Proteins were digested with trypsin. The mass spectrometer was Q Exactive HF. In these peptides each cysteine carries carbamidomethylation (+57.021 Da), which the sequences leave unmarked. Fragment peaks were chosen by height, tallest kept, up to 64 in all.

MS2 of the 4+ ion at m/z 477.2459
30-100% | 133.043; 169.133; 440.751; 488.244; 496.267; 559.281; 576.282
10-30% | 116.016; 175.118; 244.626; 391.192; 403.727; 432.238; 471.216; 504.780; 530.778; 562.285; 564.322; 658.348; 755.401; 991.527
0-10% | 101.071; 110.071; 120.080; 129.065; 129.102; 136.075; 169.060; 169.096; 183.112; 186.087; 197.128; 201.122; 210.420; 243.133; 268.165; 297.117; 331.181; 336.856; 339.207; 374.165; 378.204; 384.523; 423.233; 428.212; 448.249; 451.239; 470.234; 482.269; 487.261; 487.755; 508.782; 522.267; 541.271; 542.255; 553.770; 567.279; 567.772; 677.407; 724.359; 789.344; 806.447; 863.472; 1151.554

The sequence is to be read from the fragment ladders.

Precursor m/z = 477.2459, charge = 4+, neutral mass = 1904.954 Da.

In the y series, reading runs from the C-terminus and begins at water plus a proton (19.018):
y1 175.118: +156.100 = R
y3 391.192: +216.074 = possibly D + T, or E + S (order not shown)
y4 488.244: +97.052 = P
y5 559.281: +71.037 = A
y6 658.348: +99.067 = V
y7 755.401: +97.053 = P
Last y ion to MH+: 1150.56 = a gap of unknown composition

b ladder (N-terminus first), start = proton (1.007):
b 451.239: +450.232 = a gap of unknown composition
b 564.322: +113.083 = L/I
b 677.407: +113.085 = L/I
b 806.447: +129.040 = E
b 863.472: +57.025 = G
b 991.527: +128.055 = Q
b 1151.554: +160.027 = C(+57.02)

From these steps alone: [gap 450.232]LLEGQCPVAP[gap 216.074]R. Read L as L or I.

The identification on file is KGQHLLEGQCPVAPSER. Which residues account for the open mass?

450.232 = KGQH (calculated 450.234)
216.074 = SE (calculated 216.075)
Whole peptide: calculated 1904.953 Da, measured 1904.954.

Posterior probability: 99%
Annotation:
488.244  y4
559.281  y5
133.043  C(cam) immonium
496.267  b9++
169.133  int. PV-CO
576.282  b10++
755.401  y7
244.626  y4++
991.527  b9
175.118  y1
432.238  b8++
391.192  y3
658.348  y6
403.727  b7++
471.216  y4-NH3
564.322  b5
677.407  b6
487.755  b9-NH3++
186.087  int. GQ
451.239  b4
806.447  b7
863.472  b8
339.207  b6++
101.071  Q immonium
567.772  b10-NH3++
197.128  int. PV
331.181  b9+++
542.255  y5-NH3
428.212  int. LEGQ
423.233  b8-H2O++
567.279  b10-H2O++
384.523  b10+++
378.204  y7++
1151.554  b10
470.234  y4-H2O
541.271  y5-H2O
487.261  b9-H2O++
110.071  H immonium
374.165  y3-NH3
268.165  int. PVA
243.133  int. LE
169.096  b2-NH3